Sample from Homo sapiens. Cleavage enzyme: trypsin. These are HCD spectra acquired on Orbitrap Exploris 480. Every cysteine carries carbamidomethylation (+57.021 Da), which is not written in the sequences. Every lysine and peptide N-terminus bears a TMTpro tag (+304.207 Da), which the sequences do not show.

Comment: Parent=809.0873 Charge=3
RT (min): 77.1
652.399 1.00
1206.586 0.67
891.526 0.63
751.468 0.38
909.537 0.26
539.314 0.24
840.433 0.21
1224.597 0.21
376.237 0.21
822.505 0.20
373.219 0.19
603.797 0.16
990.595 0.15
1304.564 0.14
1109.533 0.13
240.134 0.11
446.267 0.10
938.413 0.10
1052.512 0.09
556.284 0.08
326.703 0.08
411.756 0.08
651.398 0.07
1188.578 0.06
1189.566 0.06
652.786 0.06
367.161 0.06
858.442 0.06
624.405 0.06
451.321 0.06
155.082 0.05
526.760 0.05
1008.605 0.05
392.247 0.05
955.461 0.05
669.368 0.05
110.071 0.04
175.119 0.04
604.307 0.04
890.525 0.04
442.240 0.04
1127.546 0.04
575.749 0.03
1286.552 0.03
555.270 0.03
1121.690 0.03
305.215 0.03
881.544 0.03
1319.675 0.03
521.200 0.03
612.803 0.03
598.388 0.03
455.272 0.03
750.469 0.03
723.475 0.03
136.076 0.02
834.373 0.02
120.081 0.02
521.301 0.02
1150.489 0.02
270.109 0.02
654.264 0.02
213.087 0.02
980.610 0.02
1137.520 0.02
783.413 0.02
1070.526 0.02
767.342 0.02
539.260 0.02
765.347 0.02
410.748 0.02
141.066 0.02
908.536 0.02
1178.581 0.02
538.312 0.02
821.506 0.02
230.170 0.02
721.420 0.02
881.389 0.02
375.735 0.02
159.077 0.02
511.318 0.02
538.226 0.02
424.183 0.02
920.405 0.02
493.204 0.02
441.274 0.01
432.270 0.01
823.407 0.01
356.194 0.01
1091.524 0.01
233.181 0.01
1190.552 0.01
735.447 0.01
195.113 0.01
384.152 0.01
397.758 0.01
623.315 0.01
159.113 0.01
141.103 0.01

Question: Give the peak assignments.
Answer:
120.081  imm. F
141.066  internal AS-H2O
155.082  internal PG
159.077  internal AS
175.119  y1+
213.087  internal PD
270.109  internal GPD
305.215  tag ion
356.194  y3-NH3+
367.161  internal PGPD
373.219  y3+
384.152  internal PDGN
392.247  b1+
424.183  internal PGPDG
442.240  y4-H3PO4+
511.318  a2+
521.301  b2-H2O+
526.760  y10-H3PO4++
538.226  internal PGPDGN
539.314  b2+
555.270  y11-H3PO4++
556.284  y5-H3PO4+
575.749  y10++
603.797  y12-H3PO4++
624.405  a3+
652.399  b3+
652.786  y12++
654.264  y5+
669.368  y6-H3PO4+
723.475  a4+
751.468  b4+
767.342  y6+
783.413  y7-H3PO4+
822.505  b5+
840.433  y8-H3PO4+
881.389  y7+
881.544  a6+
891.526  b6-H2O+
909.537  b6+
920.405  y8-H2O+
938.413  y8+
955.461  y9-H3PO4+
980.610  a7+
990.595  b7-H2O+
1008.605  b7+
1052.512  y10-H3PO4+
1109.533  y11-H3PO4+
1121.690  b8+
1150.489  y10+
1206.586  y12-H3PO4+
1286.552  y12-H2O+
1304.564  y12+
1319.675  y13-H3PO4+

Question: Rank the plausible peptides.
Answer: SFLVASVLPGPDGNINS(ph)PTR, 99%

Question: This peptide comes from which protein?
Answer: Pogo transposable element with ZNF domain (POGZ, Q7Z3K3), residues 1322 to 1341.

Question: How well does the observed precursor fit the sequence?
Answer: The deviation from the calculated m/z of 809.0864 is +1.1 ppm.

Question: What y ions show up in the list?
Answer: y1, y3, y5, y6, y7, y8, y10 and y12.